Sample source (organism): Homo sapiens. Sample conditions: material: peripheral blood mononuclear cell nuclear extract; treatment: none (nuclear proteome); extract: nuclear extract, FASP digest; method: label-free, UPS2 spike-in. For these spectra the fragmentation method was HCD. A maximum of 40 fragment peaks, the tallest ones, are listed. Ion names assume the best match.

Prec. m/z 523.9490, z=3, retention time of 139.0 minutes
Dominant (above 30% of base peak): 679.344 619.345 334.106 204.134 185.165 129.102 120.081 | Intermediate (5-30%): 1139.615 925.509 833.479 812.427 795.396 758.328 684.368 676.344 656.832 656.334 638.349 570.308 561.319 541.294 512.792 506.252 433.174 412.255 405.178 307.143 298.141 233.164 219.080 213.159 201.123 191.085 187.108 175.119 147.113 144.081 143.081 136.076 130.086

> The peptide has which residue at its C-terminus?
Lysine, symbol K.

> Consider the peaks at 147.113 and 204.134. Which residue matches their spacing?
It works out to 57.021, which fits glycine (G) (residue mass 57.021).

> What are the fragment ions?
- 185.165: a2
- 334.106: int. SMD
- 679.344: y12 2+
- 129.102: y1-H2O
- 204.134: y2
- 684.368: y6
- 213.159: b2
- 187.108: y2-NH3
- 147.113: y1
- 191.085: int. SM-CO
- 925.509: y8
- 433.174: int. VSMD
- 201.123: y4-NH3 2+
- 812.427: y7
- 1139.615: y10
- 219.080: int. SM
- 130.086: y1-NH3
- 795.396: y7-NH3
- 512.792: y9 2+
- 570.308: y10 2+

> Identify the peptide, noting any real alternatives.
- IVSMDVIQHETIGK (prob. 0.99)